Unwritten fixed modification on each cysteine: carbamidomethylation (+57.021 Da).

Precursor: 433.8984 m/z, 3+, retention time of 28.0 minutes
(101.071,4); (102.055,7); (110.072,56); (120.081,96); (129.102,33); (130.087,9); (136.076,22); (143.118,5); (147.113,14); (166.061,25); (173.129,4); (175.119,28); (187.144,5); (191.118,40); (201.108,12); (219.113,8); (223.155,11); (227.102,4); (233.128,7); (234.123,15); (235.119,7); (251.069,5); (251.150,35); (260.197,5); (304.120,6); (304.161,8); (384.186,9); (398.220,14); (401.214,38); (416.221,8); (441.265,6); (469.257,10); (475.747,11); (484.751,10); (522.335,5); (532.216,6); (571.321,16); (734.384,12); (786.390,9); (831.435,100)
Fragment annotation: 175.119 is y1 +R | 304.161 is y2 +E | 401.214 is y3 +P | 201.108 is y3++ | 571.321 is y5 +GL | 734.384 is y6 +Y | 831.435 is y7 +P | 416.221 is y7++ | 484.751 is y8++ +H | 219.113 is b2 +AF | 469.257 is b4 +IH | 786.390 is b7 +PYG | 384.186 is y3-NH3 | 475.747 is y8-H2O++ | 191.118 is a2 | 223.155 is internal IH-CO | 227.102 is internal PE | 235.119 is internal HP | 251.150 is internal IH | 398.220 is internal FIH | 102.055 is immonium E | 110.072 is immonium H | 120.081 is immonium F | 136.076 is immonium Y
ID: AFIHPYGLPER - 0.99
Mods: none; Calculated mass: 1298.6772 Da; Mass error: -2.9 ppm; Backbone bonds with an ion: 9 of 10; Precursor neutral mass: 1298.673 Da; Order not fixed by the main ion series: A1-F2

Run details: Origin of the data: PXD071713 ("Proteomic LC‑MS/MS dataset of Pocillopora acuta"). organism=Pocillopora acuta. Sample details: material: whole larvae (pool of 10); time: planula larva. Proteins were proteolysed with trypsin. Measured on Q Exactive HF (HCD).